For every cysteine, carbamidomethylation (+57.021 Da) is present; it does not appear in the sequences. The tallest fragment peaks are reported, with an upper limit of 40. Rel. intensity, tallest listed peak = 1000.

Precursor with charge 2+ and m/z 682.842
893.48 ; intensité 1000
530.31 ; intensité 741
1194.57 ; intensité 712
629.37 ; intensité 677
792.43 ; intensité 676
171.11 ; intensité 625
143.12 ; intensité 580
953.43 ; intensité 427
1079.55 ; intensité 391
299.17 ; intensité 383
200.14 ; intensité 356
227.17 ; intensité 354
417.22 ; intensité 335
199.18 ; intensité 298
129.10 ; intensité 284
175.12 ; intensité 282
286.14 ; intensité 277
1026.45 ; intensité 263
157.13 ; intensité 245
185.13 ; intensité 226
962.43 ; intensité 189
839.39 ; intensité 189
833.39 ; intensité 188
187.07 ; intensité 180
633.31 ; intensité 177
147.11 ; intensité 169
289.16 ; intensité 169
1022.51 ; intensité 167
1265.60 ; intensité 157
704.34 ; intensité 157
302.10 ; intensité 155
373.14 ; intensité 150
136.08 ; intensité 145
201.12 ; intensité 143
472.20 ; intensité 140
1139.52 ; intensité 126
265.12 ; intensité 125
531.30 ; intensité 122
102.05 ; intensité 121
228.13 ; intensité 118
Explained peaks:
175.12  y1
289.16  y2
417.22  y3
530.31  y4
629.37  y5
792.43  y6
893.48  y7
1022.51  y8
1079.55  y9
1194.57  y10
1265.60  y11
633.31  y11 2+
171.11  b2
286.14  b3
472.20  b5
143.12  a2
187.07  AD internal
265.12  TY internal
302.10  DGE internal
373.14  ADGE internal
102.05  Imm-E
136.08  Imm-Y
Best match: VADGETYVLQNR (secure)
Modified residues: none
Bonds covered: 11 of 11
Protein's organism: Marchantia polymorpha
Stretches of unproven order: none

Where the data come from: The sample material stems from Marchantia polymorpha. Conditions of this sample: run type: fraction series; material: thallus with rhizoids; pooled conditions: Tak-1, Tak-2, Mpfer-1, Mpmri-1; extract: strong cation exchange fractionation; fraction: SCX fraction 6. Protease: trypsin. Mass spectrometer Q Exactive Plus, fragmentation HCD.